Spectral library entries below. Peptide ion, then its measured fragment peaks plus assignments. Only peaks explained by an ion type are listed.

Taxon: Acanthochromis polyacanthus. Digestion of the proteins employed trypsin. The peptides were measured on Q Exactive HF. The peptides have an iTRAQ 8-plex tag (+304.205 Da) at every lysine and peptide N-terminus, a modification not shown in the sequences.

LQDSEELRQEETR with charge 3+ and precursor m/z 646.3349
peak 101.071 I=10 [Q immonium]
peak 102.055 I=15 [E immonium]
peak 112.087 I=21 [R-NH3 immonium]
peak 158.093 I=8 [y1-NH3]
peak 175.119 I=74 [y1]
peak 276.166 I=100 [y2]
peak 305.211 I=38 [cleaved tag]
peak 405.208 I=8 [y3]
peak 418.293 I=30 [b1]
peak 466.252 I=7 [y7++]
peak 638.810 I=7 [y10++]
peak 661.376 I=26 [b3]
peak 801.391 I=9 [y6-NH3]
peak 877.463 I=8 [b5]
ID confidence: 99%

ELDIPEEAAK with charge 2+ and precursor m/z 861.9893
peak 227.102 I=4 [int(PE)]
peak 305.210 I=15 [cleaved tag]
peak 356.145 I=7 [int(PEE)]
peak 406.259 I=4 [a1]
peak 427.183 I=4 [int(PEEA)]
peak 434.253 I=44 [b1]
peak 451.316 I=32 [y1]
peak 498.221 I=3 [int(PEEAA)]
peak 519.343 I=4 [a2]
peak 522.353 I=11 [y2]
peak 547.336 I=12 [b2]
peak 593.390 I=9 [y3]
peak 662.364 I=100 [b3]
peak 722.437 I=5 [y4]
peak 747.454 I=7 [a4]
peak 775.448 I=45 [b4]
peak 948.528 I=40 [y6]
peak 1001.540 I=4 [b6]
peak 1061.610 I=11 [y7]
peak 1130.586 I=4 [b7]
peak 1176.632 I=5 [y8]
peak 1201.621 I=4 [b8]
peak 1272.652 I=4 [b9]
peak 1289.717 I=7 [y9]
ID confidence: 99%

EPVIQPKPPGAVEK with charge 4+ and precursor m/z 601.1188
peak 101.071 I=21 [Q immonium]
peak 102.055 I=11 [E immonium]
peak 226.118 I=7 [int(PGA)]
peak 305.210 I=28 [cleaved tag]
peak 323.171 I=10 [int(PPGA)]
peak 406.257 I=4 [a1]
peak 422.237 I=7 [int(PPGAV)]
peak 434.252 I=100 [b1]
peak 451.315 I=43 [y1]
peak 531.300 I=19 [b2]
peak 562.347 I=3 [y2-H2O]
peak 580.360 I=20 [y2]
peak 630.375 I=75 [b3]
peak 743.458 I=15 [b4]
peak 807.478 I=6 [y5]
peak 871.515 I=7 [b5]
peak 904.533 I=9 [y6]
peak 1001.590 I=32 [y7]
ID confidence: 99%

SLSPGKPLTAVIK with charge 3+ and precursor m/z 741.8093
peak 305.210 I=77 [cleaved tag]
peak 392.243 I=40 [b1]
peak 451.315 I=100 [y1]
peak 487.316 I=12 [b2-H2O]
peak 505.326 I=36 [b2]
peak 564.401 I=48 [y2]
peak 574.350 I=23 [b3-H2O]
peak 589.868 I=16 [b6++]
peak 592.358 I=52 [b3]
peak 663.469 I=18 [y3]
peak 734.509 I=25 [y4]
peak 835.556 I=18 [y5]
peak 1045.691 I=53 [y7]
ID confidence: 99%